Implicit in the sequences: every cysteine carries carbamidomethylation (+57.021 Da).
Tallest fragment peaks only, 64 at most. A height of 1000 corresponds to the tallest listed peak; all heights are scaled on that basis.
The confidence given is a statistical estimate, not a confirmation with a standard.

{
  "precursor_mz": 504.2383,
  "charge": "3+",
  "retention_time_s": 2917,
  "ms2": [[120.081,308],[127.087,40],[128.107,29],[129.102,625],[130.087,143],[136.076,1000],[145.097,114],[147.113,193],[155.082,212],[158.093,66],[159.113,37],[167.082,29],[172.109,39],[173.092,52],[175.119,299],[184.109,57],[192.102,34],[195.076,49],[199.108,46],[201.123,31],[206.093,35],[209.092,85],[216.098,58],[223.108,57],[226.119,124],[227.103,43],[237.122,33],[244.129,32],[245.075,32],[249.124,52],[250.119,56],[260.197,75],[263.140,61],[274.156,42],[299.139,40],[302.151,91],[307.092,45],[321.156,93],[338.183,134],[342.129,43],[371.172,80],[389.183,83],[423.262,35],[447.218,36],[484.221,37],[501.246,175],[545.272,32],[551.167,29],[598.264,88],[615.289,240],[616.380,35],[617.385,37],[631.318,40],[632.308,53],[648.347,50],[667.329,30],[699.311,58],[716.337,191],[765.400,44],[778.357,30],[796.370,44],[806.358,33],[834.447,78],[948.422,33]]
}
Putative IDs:
1. DKPGFSYTNYYR: high, 98%
Modified residues: none
Monoisotopic mass: 1509.6888 Da
Explained intensity: 56%
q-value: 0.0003
Protein: Peptide ABC transporter, peptide-binding protein OppA (oppA, Q73NT1)
Location: 273-284
Taxon: Treponema denticola
Assignments: imm. F at 120.081, int(PG-CO) at 127.087, imm. Y at 136.076, int(PG) at 155.082, y_1-NH3 at 158.093, y_1 at 175.119, int(TN) at 216.098, b_2-H2O at 226.119, b_2-NH3 at 227.103, b_2 at 244.129, int(PGF) at 302.151, y_2-NH3 at 321.156, y_2 at 338.183, b_7-H2O++ at 389.183, y_3-NH3 at 484.221, y_3 at 501.246, b_5 at 545.272, y_4-NH3 at 598.264, y_4 at 615.289, b_6 at 632.308, y_5-NH3 at 699.311, y_5 at 716.337, y_7-H2O at 948.422

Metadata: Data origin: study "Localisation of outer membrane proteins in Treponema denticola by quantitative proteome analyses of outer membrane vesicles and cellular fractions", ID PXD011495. The sample was taken from Treponema denticola ATCC 35405. Sample conditions: strain: ATCC 35405. Digested with trypsin. Peptides were fragmented with HCD and the spectra were recorded on Q Exactive.